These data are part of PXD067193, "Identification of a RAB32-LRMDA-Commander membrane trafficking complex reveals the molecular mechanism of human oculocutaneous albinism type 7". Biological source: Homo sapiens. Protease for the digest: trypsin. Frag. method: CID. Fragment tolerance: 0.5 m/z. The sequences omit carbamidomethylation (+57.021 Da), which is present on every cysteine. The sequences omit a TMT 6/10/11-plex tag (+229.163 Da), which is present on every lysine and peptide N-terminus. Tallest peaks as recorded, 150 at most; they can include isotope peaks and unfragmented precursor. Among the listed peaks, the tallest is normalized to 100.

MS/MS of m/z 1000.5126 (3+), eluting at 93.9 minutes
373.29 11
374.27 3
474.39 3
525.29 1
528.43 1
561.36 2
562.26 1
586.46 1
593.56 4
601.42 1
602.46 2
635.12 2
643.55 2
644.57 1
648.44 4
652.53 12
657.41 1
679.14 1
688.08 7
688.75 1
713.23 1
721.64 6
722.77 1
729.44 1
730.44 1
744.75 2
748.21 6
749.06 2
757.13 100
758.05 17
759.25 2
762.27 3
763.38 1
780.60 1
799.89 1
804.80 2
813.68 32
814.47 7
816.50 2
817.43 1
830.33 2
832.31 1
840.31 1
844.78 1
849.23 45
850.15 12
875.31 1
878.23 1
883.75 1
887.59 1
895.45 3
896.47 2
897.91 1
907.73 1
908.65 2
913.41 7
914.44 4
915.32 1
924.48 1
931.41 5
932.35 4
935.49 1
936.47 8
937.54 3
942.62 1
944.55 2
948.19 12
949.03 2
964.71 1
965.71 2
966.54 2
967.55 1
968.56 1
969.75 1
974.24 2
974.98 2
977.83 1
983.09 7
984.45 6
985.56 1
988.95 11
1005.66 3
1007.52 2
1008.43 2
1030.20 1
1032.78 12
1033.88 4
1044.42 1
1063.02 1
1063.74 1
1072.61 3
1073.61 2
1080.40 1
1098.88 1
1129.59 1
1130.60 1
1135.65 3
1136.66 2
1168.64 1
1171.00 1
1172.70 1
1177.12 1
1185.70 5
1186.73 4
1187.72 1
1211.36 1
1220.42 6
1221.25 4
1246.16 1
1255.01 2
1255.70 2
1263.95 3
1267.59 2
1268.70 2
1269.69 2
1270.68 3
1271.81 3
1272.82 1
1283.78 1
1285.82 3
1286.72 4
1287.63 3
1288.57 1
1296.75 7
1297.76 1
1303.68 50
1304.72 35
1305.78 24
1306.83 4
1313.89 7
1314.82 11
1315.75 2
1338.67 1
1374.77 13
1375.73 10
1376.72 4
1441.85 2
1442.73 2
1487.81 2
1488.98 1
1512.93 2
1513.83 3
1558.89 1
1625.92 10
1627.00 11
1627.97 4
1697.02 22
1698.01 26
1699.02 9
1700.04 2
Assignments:
373.29,y3 +PTR
474.39,y4 +T
648.44,y6 +SS
936.47,y9 +SSN
1007.52,y10 +A
1135.65,y11 +Q
1303.68,y13 +PA
652.53,y13²⁺
1374.77,y14 +A
688.08,y14²⁺
1487.81,y15 +L
1072.61,b7
1185.70,b8 +L
1512.93,b11 +QQA
757.13,b11²⁺
1625.92,b12 +L
813.68,b12²⁺
1697.02,b13 +A
849.23,b13²⁺
1032.78,b17²⁺
1296.75,b9-NH3
374.27,y3 iso1
937.54,y9 iso1
1073.61,b7 iso1
1136.66,y11 iso1
1186.73,b8 iso1
1297.76,b9-NH3 iso1
1304.72,y13 iso1
1375.73,y14 iso1
1488.98,y15 iso1
1627.00,b12 iso1
1698.01,b13 iso1
Proposed peptide: ISEEQQQLQQALAPAQASSNSSTPTR
Est. probability: 0.99
Mods: only the fixed ones
Chemical formula: C121[13C]4H208N37[15N]O47
Calculated mass: 2998.5159 Da
Precursor mass error: +0.0 ppm
Explained intensity: 58%
Cleavages seen: 11 of 25
Organism: Homo sapiens